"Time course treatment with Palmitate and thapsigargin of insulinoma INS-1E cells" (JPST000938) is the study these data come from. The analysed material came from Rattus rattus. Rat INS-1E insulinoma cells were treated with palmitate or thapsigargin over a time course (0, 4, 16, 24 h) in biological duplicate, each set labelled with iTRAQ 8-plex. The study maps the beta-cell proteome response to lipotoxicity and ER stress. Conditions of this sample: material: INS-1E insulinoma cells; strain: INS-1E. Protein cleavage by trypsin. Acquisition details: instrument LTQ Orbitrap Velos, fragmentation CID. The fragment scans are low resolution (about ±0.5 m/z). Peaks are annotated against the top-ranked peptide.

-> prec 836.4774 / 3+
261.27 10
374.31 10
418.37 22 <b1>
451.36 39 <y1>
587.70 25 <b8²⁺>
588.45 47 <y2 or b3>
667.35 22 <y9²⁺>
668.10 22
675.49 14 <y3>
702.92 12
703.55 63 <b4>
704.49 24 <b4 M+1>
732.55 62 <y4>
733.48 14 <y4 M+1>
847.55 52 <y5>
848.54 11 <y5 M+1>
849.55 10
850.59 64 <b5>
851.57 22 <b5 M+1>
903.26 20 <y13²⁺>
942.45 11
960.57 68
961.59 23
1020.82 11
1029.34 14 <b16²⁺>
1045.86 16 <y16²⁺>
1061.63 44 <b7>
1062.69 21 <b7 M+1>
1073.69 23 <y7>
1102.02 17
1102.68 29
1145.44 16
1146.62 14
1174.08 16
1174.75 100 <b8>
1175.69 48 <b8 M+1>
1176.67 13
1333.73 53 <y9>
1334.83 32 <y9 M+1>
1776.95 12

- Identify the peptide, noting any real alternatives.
  [+304.2054]-LGLDFPNLPYLIDGSHK[+304.2054]
How sure: 99%
Competing matches: nothing close

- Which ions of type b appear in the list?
  b1, b4, b5, b7, b8 and b16.